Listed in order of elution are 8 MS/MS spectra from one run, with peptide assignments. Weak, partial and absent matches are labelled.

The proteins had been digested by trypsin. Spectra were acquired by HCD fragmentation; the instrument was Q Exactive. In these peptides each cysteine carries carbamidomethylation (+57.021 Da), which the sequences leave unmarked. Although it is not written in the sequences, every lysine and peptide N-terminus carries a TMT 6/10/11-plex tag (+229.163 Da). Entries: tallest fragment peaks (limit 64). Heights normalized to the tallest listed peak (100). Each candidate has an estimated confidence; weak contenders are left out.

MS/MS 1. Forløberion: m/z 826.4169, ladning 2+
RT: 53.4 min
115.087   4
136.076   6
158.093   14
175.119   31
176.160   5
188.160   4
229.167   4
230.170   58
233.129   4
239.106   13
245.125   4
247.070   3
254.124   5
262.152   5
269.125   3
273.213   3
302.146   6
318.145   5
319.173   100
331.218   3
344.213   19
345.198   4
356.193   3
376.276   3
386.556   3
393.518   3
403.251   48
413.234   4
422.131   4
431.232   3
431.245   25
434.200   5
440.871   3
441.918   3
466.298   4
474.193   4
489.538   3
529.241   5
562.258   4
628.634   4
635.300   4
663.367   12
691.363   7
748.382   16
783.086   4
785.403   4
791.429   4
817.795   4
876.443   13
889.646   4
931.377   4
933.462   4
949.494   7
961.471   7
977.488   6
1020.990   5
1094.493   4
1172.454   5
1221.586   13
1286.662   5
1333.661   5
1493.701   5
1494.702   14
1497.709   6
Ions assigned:
mz,ion
175.119,y1
262.152,y2
319.173,y3
434.200,y4
562.258,y6
961.471,y11
1221.586,y13
344.213,b2
431.245,b3
691.363,b5
748.382,b6
876.443,b8
977.488,b9
1333.661,b13
158.093,y1-17
245.125,y2-17
302.146,y3-17
474.193,y5-17
413.234,b3-18
403.251,a3
663.367,a5
949.494,a9
318.145,PYG internal
136.076,Imm-Y
230.170,intact tag
Candidates:
#1 GGSPYGAGTLAGDGSR | 0.75
#2 something else | 0.25

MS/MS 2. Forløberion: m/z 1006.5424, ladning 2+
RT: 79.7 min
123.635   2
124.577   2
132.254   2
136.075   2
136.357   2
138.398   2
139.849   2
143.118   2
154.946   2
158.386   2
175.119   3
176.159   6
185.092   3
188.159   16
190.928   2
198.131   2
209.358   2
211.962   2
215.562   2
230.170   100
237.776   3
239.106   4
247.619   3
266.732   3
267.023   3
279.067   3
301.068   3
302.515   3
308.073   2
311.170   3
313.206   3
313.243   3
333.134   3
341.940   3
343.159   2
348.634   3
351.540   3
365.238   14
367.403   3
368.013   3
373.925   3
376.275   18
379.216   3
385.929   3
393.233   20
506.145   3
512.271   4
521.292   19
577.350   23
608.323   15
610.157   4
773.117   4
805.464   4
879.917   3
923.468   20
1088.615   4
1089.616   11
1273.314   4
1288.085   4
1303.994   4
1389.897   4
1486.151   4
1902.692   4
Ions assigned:
mz,ion
376.275,y1
577.350,y3
805.464,y5
1088.615,y8
393.233,b1
521.292,b2
608.323,b3
923.468,b6
365.238,a1
512.271,PSVLD internal
136.075,Imm-Y
230.170,intact tag
1089.616,y8 iso1
Candidates:
#1 YQSLSDPSVLDSNK selected as M+1 | 0.99

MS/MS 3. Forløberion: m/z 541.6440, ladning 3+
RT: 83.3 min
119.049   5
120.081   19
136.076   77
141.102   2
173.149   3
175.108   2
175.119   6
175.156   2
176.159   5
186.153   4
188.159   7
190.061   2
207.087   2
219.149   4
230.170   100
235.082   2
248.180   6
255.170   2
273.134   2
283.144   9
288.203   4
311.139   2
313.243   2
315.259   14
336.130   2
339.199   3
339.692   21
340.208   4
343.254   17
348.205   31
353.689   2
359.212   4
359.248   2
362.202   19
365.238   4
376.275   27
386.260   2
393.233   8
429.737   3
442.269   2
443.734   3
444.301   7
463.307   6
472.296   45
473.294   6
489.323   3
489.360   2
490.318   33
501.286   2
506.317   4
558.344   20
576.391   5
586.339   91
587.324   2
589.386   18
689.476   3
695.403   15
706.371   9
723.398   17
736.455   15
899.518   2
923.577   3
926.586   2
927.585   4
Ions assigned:
mz,ion
376.275,y1
490.318,y2
589.386,y3
736.455,y4
899.518,y5
343.254,b1
472.296,b2
586.339,b3
723.398,b4
362.202,b4^2
443.734,b5^2
359.248,y1-17
473.294,y2-17
706.371,b4-17
353.689,b4-17^2
315.259,a1
444.301,a2
558.344,a3
695.403,a4
283.144,YF-28 internal
311.139,YF internal
120.081,Imm-F
136.076,Imm-Y
230.170,intact tag
Candidates:
#1 IENHYFVNK selected as M+1 | 0.99

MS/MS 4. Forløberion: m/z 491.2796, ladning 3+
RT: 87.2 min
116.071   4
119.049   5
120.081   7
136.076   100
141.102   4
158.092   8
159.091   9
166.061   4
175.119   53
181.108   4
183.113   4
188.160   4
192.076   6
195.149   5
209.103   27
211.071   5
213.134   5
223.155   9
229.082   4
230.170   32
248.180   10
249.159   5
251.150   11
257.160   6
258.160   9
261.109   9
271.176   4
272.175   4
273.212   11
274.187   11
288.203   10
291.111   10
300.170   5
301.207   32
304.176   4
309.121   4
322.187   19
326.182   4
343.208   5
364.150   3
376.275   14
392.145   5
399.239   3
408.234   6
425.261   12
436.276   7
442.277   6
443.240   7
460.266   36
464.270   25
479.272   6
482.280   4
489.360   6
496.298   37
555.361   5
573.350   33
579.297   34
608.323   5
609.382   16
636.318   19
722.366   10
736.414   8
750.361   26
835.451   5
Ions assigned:
mz,ion
175.119,y1
288.203,y2
425.261,y3
213.134,y3^2
496.298,y4
609.382,y5
301.207,b1
464.270,b2
579.297,b3
636.318,b4
750.361,b5
158.092,y1-17
271.176,y2-17
408.234,y3-17
479.272,y4-17
273.212,a1
436.276,a2
608.323,a4
722.366,a5
736.414,p^2
181.108,AH-28 internal
209.103,AH internal
223.155,HL-28 internal
251.150,HL internal
322.187,IAH internal
136.076,Imm-Y
230.170,intact tag
Candidates:
#1 AYN(deam)GNLIAHLR | 0.99

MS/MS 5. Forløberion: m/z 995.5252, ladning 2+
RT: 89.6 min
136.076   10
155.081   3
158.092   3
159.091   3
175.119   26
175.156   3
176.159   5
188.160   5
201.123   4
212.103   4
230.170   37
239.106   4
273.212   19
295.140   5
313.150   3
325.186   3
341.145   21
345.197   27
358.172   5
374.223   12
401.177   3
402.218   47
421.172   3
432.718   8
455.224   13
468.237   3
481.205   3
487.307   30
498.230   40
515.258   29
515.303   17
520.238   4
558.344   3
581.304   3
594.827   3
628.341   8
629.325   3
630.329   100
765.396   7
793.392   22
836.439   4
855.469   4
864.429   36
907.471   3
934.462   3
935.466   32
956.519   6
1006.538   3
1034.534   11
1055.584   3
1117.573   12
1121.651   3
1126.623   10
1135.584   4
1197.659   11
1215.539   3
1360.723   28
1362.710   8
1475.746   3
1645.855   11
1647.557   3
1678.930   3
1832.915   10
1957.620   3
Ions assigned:
mz,ion
175.119,y1
515.258,y5
628.341,y6
855.469,y8
956.519,y9
1055.584,y10
1126.623,y11
1197.659,y12
1360.723,y13
1475.746,y14
1645.855,y16
345.197,b1
402.218,b2
515.303,b3
630.329,b4
793.392,b5
864.429,b6
935.466,b7
1034.534,b8
1135.584,b9
1362.710,b11
158.092,y1-17
401.177,y4-17
498.230,y5-17
1117.573,b9-18
374.223,a2
487.307,a3
765.396,a5
836.439,a6
907.471,a7
1006.538,a8
155.081,PG internal
201.123,VT internal
212.103,PGG internal
325.186,LPGG internal
341.145,PGGE internal
421.172,DYAA internal
136.076,Imm-Y
230.170,intact tag
Candidates:
#1 DGIDYAAVTVQLPGGER | 0.99

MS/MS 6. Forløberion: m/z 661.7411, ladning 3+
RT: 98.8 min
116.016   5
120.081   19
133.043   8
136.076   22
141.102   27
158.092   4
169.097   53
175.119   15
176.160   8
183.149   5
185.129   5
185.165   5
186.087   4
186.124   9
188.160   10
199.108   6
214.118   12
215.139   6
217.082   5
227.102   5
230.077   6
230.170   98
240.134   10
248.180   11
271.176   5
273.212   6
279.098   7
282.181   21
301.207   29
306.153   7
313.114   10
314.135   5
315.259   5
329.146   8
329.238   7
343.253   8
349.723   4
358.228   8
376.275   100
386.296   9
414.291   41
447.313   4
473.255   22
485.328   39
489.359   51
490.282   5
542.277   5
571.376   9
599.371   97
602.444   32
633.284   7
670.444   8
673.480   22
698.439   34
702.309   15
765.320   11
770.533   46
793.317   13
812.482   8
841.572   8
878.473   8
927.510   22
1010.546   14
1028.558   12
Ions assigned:
mz,ion
376.275,y1
489.359,y2
602.444,y3
673.480,y4
770.533,y5
841.572,y6
301.207,b1
414.291,b2
485.328,b3
599.371,b4
698.439,b5
812.482,b6
927.510,b7
1028.558,b8
1010.546,b8-18
273.212,a1
386.296,a2
571.376,a4
670.444,a5
141.102,AP-28 internal
158.092,AN-28 internal
169.097,AP internal
185.129,IA internal
186.087,AN internal
186.124,NV-28 internal
214.118,NV internal
215.139,TI internal
217.082,DT internal
230.077,ND internal
240.134,APA internal
282.181,IAP internal
329.146,VND internal
230.170,intact tag
Candidates:
#1 AIANVNDTIAPALIK selected as M+1 | 0.99

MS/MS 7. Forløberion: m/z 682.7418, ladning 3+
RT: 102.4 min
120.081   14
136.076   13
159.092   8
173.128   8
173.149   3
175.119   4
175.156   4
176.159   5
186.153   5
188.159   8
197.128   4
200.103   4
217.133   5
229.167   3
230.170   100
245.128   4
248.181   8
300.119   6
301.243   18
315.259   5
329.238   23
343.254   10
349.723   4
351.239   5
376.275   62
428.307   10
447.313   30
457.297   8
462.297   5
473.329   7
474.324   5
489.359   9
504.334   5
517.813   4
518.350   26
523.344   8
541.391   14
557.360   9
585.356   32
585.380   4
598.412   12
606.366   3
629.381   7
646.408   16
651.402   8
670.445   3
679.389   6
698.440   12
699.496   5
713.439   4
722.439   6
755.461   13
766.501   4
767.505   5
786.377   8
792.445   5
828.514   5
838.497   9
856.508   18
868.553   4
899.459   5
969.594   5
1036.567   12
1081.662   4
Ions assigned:
mz,ion
376.275,y1
447.313,y2
518.350,y3
646.408,y4
343.254,b1
457.297,b2
585.356,b3
698.440,b4
755.461,b5
856.508,b6
969.594,b7
629.381,y4-17
828.514,y6-18
838.497,b6-18
315.259,a1
557.360,a3
670.445,a4
230.170,intact tag
Candidates:
#1 LNQIGTLTESIQAAK selected as M+1 | 0.99

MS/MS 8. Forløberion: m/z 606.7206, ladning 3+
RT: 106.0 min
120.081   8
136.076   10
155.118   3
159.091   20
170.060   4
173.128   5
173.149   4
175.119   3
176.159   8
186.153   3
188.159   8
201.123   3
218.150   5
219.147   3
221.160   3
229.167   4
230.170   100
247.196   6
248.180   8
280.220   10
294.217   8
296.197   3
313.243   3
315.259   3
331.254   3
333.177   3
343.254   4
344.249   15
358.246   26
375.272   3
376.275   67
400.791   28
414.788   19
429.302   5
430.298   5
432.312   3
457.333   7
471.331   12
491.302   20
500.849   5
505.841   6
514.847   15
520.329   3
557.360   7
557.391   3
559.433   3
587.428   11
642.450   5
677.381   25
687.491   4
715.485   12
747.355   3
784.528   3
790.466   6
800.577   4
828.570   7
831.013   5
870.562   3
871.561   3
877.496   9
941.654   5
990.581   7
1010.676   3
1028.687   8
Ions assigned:
mz,ion
376.275,y1
491.302,y2
677.381,y3
790.466,y4
877.496,y5
990.581,y6
587.428,b1
294.217,b1^2
715.485,b2
358.246,b2^2
828.570,b3
414.788,b3^2
941.654,b4
471.331,b4^2
1028.687,b5
514.847,b5^2
1010.676,b5-18
505.841,b5-18^2
559.433,a1
687.491,a2
800.577,a3
173.128,LS-28 internal
201.123,LS internal
159.091,Imm-W
230.170,intact tag
Candidates:
#1 KQILSIWDK | 0.99